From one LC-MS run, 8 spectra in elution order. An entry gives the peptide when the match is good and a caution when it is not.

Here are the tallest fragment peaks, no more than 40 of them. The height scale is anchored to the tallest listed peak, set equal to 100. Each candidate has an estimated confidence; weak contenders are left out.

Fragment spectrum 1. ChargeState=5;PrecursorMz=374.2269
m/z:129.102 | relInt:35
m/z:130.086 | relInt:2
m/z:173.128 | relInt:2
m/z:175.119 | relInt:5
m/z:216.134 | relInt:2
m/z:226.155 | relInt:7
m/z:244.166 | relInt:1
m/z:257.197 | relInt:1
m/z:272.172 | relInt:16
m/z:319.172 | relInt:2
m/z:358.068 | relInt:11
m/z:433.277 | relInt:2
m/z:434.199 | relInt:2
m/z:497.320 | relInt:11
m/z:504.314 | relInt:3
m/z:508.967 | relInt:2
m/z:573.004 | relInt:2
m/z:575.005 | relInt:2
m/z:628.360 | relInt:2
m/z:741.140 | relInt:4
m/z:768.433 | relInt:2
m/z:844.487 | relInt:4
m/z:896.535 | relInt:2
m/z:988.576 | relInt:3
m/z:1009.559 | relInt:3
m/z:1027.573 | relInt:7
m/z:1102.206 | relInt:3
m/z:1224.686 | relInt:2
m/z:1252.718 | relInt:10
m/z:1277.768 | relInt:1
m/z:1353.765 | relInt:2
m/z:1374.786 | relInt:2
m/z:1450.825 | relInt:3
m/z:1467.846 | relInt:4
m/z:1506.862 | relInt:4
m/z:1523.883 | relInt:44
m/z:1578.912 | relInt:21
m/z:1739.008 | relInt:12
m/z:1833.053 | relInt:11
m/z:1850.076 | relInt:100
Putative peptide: KSKPERKEKKMPKPR (99%)
Molecular formula: C81H147N27O21S
Precursor mass error: -0.2 ppm
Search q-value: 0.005
Residues whose order the peaks leave open: P4-K10
Fragment assignments: 175.12: y1; 216.13: b2; 272.17: y2; 497.32: y4; 628.36: y5; 768.43: internal PERKEK; 1353.77: b11-NH3; 1450.83: b12-NH3; 1467.85: b12; 1506.86: y12-NH3; 1523.88: y12; 1578.91: b13-NH3; 1739.01: y14

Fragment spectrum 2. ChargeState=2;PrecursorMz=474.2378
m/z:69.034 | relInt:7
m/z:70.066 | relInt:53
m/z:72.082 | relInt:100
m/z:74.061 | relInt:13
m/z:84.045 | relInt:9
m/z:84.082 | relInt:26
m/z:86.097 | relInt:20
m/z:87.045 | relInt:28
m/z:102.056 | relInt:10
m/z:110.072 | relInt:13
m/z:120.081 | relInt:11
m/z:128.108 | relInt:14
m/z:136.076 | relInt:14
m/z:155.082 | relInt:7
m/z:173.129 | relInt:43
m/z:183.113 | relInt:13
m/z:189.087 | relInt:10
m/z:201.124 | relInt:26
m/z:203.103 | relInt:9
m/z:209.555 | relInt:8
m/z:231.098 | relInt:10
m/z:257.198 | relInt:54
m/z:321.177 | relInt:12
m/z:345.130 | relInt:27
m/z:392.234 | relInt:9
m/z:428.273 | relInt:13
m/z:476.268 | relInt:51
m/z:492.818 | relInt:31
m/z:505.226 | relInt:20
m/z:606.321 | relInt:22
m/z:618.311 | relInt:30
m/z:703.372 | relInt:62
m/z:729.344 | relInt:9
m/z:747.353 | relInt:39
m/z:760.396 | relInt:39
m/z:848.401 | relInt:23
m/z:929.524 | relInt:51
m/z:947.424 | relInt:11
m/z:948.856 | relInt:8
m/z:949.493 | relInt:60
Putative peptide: VTELKEGGD (80%); or VTEIDQDK (10%)
Fragment assignments for the first candidate: 72.08: imm. V; 74.06: imm. T; 84.05: imm. E-H2O; 84.08: imm. K-NH3; 86.10: imm. L/I; 102.06: imm. E; 173.13: a2; 183.11: b2-H2O; 201.12: b2; 505.23: y5; 618.31: y6; 729.34: y7-H2O; 747.35: y7; 848.40: y8

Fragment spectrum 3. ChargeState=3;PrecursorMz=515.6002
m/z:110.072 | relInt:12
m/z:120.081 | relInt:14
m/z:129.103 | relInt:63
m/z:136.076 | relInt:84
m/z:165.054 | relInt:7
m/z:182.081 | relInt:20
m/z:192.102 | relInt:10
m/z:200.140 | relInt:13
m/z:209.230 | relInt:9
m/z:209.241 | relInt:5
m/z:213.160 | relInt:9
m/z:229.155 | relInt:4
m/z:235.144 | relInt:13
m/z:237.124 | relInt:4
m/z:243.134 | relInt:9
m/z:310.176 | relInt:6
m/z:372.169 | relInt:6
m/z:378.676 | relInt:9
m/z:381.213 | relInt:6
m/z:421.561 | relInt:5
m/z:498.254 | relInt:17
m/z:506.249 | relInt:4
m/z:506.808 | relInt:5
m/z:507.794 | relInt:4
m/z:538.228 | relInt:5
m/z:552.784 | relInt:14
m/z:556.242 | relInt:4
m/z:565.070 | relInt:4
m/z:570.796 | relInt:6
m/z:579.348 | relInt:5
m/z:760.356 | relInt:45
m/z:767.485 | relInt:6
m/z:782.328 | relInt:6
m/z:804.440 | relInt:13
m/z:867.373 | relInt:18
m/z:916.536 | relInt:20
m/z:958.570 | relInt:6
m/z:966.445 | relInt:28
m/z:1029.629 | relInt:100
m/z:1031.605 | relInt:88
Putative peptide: YTEHAHQVVVAKY (98%)
Molecular formula: C71H105N19O20
Precursor mass error: +0.3 ppm
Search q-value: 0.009
Residues whose order the peaks leave open: Y1-H4, A5-Q7
Fragment assignments: 110.07: imm. H; 136.08: imm. Y; 182.08: y1; 237.12: a2; 310.18: y2; 381.21: y3; 507.79: y9^2; 579.35: y5; 867.37: b7; 966.45: b8

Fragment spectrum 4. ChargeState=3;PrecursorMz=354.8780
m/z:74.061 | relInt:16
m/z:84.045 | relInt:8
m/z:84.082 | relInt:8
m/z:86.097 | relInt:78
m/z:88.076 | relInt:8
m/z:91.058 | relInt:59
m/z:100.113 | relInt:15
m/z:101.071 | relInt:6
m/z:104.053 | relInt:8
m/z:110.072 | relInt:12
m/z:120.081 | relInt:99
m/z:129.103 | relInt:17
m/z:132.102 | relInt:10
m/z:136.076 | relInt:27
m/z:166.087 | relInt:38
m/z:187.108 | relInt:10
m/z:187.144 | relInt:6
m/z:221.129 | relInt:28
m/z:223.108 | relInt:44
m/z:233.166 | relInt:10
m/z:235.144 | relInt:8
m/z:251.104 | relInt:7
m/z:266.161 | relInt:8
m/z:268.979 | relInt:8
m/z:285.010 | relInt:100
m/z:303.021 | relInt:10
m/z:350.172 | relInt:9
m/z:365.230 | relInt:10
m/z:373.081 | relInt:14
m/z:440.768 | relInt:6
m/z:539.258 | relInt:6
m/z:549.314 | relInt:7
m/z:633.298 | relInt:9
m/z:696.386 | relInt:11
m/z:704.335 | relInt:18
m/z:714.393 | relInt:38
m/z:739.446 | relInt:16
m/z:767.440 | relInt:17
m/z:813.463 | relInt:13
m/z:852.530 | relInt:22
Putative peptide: no reliable match

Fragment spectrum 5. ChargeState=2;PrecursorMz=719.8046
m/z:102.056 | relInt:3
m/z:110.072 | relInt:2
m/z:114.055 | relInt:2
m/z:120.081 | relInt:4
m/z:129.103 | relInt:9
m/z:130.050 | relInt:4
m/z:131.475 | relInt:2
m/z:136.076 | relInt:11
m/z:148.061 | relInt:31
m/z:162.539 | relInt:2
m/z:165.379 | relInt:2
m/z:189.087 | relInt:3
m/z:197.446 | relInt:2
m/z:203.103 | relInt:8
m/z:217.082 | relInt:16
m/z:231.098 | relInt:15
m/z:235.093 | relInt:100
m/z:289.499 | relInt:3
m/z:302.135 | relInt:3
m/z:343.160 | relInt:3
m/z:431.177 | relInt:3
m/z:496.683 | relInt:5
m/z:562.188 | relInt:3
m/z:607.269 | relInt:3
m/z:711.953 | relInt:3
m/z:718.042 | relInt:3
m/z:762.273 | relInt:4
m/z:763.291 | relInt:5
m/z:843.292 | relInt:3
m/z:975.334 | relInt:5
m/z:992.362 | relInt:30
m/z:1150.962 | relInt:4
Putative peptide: TEAESNMNDLVSE (99%)
Molecular formula: C56H91N15O27S
Precursor mass error: +1.2 ppm
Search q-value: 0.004
Residues whose order the peaks leave open: T1-E2, S5-M7, N8-D9, L10-V11
Fragment assignments: 102.06: imm. E; 130.05: y1-H2O; 148.06: y1; 203.10: a2; 217.08: y2-H2O; 231.10: b2; 235.09: y2; 302.14: b3; 343.16: internal NDL; 431.18: b4; 763.29: b7; 975.33: b9-NH3; 992.36: b9

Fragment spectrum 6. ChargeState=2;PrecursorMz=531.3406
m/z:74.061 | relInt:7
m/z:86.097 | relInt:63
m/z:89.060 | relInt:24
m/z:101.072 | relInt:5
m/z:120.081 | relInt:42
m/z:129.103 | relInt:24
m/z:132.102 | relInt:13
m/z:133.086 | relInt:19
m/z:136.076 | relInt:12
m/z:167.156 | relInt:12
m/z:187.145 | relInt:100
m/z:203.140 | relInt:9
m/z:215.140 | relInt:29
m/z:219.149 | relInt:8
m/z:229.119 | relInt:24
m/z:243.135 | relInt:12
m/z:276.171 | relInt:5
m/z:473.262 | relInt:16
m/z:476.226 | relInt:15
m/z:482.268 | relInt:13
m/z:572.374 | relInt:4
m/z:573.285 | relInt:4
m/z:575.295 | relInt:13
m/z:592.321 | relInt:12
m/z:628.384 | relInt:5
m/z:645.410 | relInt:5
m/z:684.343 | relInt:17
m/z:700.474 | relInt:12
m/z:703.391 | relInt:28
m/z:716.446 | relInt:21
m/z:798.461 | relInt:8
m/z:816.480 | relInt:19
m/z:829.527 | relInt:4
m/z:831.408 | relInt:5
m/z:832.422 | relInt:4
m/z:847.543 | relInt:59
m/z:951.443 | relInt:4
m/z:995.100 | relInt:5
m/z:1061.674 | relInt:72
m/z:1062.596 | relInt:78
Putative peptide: TLFKKIQAL (90%)
Molecular formula: C51H88N12O12
Precursor mass error: +2.1 ppm
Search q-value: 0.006
Residues whose order the peaks leave open: T1-L2, K5-Q7
Fragment assignments: 74.06: a1; 86.10: imm. L/I; 101.07: imm. Q; 120.08: imm. F; 132.10: y1; 187.15: a2; 203.14: y2; 215.14: b2; 276.17: internal FK; 572.37: y5; 700.47: y6; 847.54: y7; 1061.67: parent
Another precursor seems to contribute: GRFDVKIEV [z=2] - 476.23: b4; 575.30: b5; 703.39: b6; 816.48: b7

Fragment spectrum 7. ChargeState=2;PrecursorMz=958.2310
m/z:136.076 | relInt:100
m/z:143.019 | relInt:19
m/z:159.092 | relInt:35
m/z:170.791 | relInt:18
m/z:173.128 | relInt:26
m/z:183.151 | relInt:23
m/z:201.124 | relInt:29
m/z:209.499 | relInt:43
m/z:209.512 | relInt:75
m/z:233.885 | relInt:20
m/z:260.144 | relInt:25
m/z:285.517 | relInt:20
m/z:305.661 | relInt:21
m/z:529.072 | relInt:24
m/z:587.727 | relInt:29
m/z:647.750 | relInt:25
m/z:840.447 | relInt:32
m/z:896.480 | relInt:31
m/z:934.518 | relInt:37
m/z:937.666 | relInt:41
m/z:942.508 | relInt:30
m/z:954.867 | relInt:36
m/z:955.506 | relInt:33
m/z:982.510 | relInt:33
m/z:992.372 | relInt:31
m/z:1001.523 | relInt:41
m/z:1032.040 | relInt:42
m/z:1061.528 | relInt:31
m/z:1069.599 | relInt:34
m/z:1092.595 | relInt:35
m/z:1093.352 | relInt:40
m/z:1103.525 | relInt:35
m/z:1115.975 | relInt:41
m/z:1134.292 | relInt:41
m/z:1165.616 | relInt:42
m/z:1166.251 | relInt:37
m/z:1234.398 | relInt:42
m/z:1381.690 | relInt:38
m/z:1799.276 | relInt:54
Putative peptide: unassigned

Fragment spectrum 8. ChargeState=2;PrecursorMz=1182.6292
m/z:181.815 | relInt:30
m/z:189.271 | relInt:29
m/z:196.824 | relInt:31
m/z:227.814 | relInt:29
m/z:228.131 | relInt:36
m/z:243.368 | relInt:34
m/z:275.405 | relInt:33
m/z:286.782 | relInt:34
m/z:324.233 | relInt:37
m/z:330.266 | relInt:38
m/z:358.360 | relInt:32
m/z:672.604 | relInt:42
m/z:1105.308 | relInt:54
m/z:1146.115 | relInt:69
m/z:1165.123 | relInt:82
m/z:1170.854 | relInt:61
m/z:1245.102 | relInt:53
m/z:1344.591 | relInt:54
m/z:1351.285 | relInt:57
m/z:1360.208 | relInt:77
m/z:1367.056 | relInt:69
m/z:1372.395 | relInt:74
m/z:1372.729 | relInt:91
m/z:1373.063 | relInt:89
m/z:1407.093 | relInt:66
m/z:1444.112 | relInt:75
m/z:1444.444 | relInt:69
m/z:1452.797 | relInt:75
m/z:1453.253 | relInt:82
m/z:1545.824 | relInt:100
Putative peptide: unknown

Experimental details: Sample: Homo sapiens. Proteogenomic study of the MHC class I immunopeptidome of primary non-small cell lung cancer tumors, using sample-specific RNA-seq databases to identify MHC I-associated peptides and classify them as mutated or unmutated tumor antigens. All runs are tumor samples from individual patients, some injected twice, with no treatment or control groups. Experimental condition: material: lung tumor tissue; clinical group: non-small cell lung carcinoma; extract: MHC class I immunoprecipitation (W6/32), eluted peptides. Protease treatment was omitted before the peptides were measured. Data were collected on orbitrap.